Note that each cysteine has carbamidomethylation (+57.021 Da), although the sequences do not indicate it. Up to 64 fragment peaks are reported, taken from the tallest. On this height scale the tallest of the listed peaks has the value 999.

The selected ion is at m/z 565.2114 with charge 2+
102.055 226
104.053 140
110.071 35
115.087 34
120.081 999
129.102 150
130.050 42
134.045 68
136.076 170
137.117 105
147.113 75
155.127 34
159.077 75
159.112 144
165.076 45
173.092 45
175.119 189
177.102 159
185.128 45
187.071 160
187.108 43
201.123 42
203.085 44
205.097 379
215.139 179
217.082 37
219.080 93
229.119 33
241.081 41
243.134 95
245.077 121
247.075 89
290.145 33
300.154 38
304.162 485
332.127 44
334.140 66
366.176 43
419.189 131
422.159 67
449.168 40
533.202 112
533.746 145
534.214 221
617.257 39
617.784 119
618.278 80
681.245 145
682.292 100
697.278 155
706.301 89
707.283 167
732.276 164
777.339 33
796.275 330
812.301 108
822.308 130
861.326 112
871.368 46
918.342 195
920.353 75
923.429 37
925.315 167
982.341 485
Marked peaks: y1 = 175.119; y2 = 304.162; y3 = 419.189; y4 = 534.214; y5 = 681.245; y6 = 796.275; y7 = 925.315; y8 = 982.341; b2 = 205.097; b3 = 334.140; b4 = 449.168; y5-CH4SO = 617.257; y5-H2O++ = 332.127; y6-CH4SO = 732.276; y7-CH4SO = 861.326; y8-CH4SO = 918.342; a2 = 177.102; int(GE-CO) = 159.077; int(GE) = 187.071; int(ED-CO) = 217.082; int(ED) = 245.077; imm E = 102.055; imm M = 104.053; imm F = 120.081
Sequence: FGEDM[+15.9949]DDER (0.99)
Modifications: oxidation on M5; Calculated mass: 1128.4030 Da; Explained intensity: 61%; Neutral mass: 1128.408 Da; Residues the ladder does not order: none

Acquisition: In terms of species, the sample is from Homo sapiens. Experimental condition: material: FFPE prostate tissue; extract: whole cell protein extract; method: super-SILAC spike-in, SAX fractionation, Q Exactive. Fragmentation was done with HCD.